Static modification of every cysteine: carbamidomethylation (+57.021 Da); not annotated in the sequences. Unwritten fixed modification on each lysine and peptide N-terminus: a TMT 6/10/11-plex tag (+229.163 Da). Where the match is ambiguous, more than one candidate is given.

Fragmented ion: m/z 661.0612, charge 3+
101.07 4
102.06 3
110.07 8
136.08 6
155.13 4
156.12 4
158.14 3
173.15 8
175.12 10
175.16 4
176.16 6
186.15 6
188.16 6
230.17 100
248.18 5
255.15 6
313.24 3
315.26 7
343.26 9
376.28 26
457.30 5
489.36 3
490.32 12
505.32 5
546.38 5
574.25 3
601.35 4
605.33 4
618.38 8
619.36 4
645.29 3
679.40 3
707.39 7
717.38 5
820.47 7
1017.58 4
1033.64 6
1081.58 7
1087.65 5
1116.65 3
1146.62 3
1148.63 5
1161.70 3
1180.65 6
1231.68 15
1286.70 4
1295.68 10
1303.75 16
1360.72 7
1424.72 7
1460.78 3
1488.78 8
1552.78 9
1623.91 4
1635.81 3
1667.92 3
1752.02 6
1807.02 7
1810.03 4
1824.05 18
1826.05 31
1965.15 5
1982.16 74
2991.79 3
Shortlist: {"LNSYIQGKNEK": "very high"}
PTMs: only the fixed ones | Elemental formula: C80[13C]12H152N19[15N]3O25 | Calculated mass: 1980.1613 Da | Precursor error: +0.3 ppm | Share of listed intensity explained: 34% | Cleavages seen: 8 of 10 | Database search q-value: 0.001 | Protein: Heme-binding protein 2 (HEBP2, Q9Y5Z4) | Position in protein: 69-79 | Residues whose order the peaks leave open: S3-Y4, G7-K8
Interpreted peaks: imm Q at 101.07, imm E at 102.06, imm Y at 136.08, cleaved tag at 230.17, a1 at 315.26, b1 at 343.26, y1 at 376.28, b2 at 457.30, y2 at 505.32, y3-H2O at 601.35, y3 at 619.36, a4 at 679.40, b4 at 707.39, b5 at 820.47, y5 at 1033.64, y6 at 1161.70

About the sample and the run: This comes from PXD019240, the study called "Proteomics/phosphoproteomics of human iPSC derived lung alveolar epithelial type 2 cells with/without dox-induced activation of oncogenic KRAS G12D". Sample from Homo sapiens. Experimental condition: strain: iPSC line with NKX2-1 GFP and SFTPC tdTomato reporters; material: iPSC-derived alveolar epithelial type 2 cells; genotype: doxycycline-inducible KRAS G12D in AAVS1; extract: whole proteome; tmt mix: doxycycline vs vehicle. Protein cleavage by trypsin. Data acquired on Q Exactive HF-X. Processing: isotope clusters collapsed and converted to charge 1; other peaks left as measured.